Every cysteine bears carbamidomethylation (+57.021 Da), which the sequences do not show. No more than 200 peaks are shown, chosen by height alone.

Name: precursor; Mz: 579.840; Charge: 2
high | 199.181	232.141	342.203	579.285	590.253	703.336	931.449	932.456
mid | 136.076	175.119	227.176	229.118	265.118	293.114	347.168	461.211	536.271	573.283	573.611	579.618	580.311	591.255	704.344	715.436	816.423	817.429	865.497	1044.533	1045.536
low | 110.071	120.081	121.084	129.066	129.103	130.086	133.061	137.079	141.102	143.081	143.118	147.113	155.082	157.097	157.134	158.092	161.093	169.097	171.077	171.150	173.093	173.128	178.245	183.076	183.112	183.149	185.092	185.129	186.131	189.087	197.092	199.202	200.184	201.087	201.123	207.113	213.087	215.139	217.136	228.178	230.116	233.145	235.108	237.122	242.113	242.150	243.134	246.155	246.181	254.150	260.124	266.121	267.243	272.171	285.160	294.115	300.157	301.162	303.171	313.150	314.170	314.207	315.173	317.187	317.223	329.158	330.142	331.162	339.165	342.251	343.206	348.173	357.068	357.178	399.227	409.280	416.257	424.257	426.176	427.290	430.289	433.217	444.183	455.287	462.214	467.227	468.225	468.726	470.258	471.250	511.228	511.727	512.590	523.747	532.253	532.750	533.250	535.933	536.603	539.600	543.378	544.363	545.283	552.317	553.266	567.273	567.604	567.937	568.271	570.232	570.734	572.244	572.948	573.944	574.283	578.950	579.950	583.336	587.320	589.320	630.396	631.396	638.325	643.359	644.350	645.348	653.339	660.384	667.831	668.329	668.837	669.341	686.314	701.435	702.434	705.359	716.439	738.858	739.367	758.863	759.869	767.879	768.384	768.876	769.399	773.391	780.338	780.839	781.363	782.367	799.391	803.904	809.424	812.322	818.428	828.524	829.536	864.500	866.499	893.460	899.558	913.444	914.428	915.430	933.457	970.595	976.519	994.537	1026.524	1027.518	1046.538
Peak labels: y1 = 147.113 | y2 = 246.181 | y7 = 715.436 | y8 = 828.524 | y9 = 899.558 | y10 = 970.595 | b2 = 189.087 | b3 = 260.124 | b4 = 331.162 | y1-18 = 129.103 | y1-17 = 130.086 | b2-18 = 171.077 | b3-18 = 242.113 | b4-18 = 313.150 | a2 = 161.093 | y7 M+1 = 716.439
Best hit: TSAAIGDLLAVK
ID confidence: fairly confident, 90%
Mods: none; Chemical formula: C51H91N13O17; Monoisotopic mass: 1157.6656 Da; Bonds covered: 6 of 11; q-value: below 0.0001; Neutral mass: 1157.665 Da

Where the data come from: Sample origin: Moorella thermoacetica ATCC 39073. Sample details: strain: ATCC 39073. Protein digestion was performed with trypsin. The instrument in this experiment was Orbitrap Fusion Lumos; ions were fragmented by HCD.